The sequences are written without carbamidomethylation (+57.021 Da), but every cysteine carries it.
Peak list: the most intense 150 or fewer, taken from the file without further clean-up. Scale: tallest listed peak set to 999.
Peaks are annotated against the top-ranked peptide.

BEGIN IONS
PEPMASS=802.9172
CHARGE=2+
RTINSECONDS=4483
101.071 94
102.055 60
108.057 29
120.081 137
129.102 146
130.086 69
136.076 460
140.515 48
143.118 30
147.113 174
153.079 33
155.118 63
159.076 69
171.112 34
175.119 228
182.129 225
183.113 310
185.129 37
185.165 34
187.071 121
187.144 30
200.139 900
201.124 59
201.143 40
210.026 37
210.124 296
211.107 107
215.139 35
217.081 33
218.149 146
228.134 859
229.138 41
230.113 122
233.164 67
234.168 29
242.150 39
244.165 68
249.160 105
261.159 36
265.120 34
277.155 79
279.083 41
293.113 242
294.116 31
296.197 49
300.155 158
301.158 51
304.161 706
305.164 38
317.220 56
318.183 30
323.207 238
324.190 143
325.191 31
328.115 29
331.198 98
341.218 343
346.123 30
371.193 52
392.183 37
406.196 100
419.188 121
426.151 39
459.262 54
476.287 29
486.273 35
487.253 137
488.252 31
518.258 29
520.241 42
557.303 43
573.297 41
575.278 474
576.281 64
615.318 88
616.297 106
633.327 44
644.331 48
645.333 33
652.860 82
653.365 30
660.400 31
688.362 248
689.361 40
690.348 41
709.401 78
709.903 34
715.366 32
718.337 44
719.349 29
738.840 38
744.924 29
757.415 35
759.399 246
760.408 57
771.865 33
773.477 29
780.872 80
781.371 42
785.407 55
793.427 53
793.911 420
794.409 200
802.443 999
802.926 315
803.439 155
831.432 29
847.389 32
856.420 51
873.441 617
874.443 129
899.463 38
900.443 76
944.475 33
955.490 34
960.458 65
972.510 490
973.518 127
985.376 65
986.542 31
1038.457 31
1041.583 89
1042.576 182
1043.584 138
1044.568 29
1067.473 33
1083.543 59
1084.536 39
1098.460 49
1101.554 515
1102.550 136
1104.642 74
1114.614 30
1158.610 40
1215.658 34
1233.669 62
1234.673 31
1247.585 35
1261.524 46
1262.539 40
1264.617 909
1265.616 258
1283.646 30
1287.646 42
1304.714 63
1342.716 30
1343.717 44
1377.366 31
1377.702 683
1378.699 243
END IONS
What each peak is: 175.119 is y1, 304.161 is y2, 419.188 is y3, 518.258 is y4, 575.278 is y5, 688.362 is y6, 759.399 is y7, 873.441 is y8, 972.510 is y9, 1101.554 is y10, 1264.617 is y11, 1377.702 is y12, 228.134 is b2, 341.218 is b3, 633.327 is b5, 856.420 is y8-NH3, 955.490 is y9-NH3, 1083.543 is y10-H2O, 1247.585 is y11-NH3, 210.124 is b2-H2O, 211.107 is b2-NH3, 323.207 is b3-H2O, 324.190 is b3-NH3, 486.273 is b4-H2O, 487.253 is b4-NH3, 615.318 is b5-H2O, 616.297 is b5-NH3, 715.366 is b6-NH3, 899.463 is b8-H2O, 900.443 is b8-NH3, 101.071 is a1, 200.139 is a2, 793.911 is parent-H2O++, 143.118 is int IG-CO, 171.112 is int IG, 185.129 is int AI, 242.150 is int AIG, 249.160 is int IY-CO, 265.120 is int YE-CO, 277.155 is int IY, 293.113 is int YE, 392.183 is int YEV, 406.196 is int IYE, 102.055 is imm. E, 136.076 is imm. Y, 201.143 is a2 isotope, 229.138 is b2 isotope, 294.116 is int YE isotope, 305.164 is y2 isotope, 325.191 is b3-NH3 isotope, 488.252 is b4-NH3 isotope, 576.281 is y5 isotope, 689.361 is y6 isotope, 760.408 is y7 isotope, 794.409 is parent-H2O++ isotope, 874.443 is y8 isotope, 973.518 is y9 isotope, 1102.550 is y10 isotope, 1265.616 is y11 isotope, 1378.699 is y12 isotope
Ranked matches: {"QVIYEVNAIGVDER": "very high, 99%"}
Modified residues: none; Elemental formula: C70H113N19O24; Calculated monoisotopic mass: 1603.8206 Da; Bond coverage: 12 of 13; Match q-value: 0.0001; From protein: Uncharacterized protein (AXG93_4324s1290, A0A176W1P3); Neutral mass: 1603.820 Da
Further peaks fit a co-eluting peptide: DALAESDKITLEVAK, charge 2, m/z 801.93; its peaks: 147.113 is y1, 187.071 is b2, 218.149 is y2, 300.155 is b3, 317.220 is y3, 371.193 is b4, 773.477 is y7

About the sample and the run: The origin of the sample is Marchantia polymorpha. Recorded for this sample: run type: fraction series; material: thallus with rhizoids; pooled conditions: Tak-1, Tak-2, Mpfer-1, Mpmri-1; extract: strong cation exchange fractionation; fraction: SCX fraction 5. For digestion, trypsin was used. MS instrument: Q Exactive Plus | fragmentation: HCD.